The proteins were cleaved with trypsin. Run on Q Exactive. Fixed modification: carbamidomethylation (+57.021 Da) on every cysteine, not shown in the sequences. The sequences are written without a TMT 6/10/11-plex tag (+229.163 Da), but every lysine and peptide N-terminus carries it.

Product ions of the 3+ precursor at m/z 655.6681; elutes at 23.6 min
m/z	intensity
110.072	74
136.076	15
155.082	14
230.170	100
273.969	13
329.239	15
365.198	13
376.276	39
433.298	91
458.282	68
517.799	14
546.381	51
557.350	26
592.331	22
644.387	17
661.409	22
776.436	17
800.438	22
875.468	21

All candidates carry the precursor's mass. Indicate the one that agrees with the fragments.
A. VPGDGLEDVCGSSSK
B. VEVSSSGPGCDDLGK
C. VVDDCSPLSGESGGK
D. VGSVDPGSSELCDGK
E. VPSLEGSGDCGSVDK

VEVSSSGPGCDDLGK (B). Matched b and y ions by option: 2 for A, 10 for B, 3 for C, 3 for D and 2 for E.

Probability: 99%
Interpreted peaks: y1 +K (376.276) | y2 +G (433.298) | y3 +L (546.381) | y4 +D (661.409) | y5 +D (776.436) | b1 +V (329.239) | b2 +E (458.282) | b3 +V (557.350) | b4 +S (644.387) | b7 +SSG (875.468) | b6-18 (800.438) | int GP (155.082) | whole tag (230.170)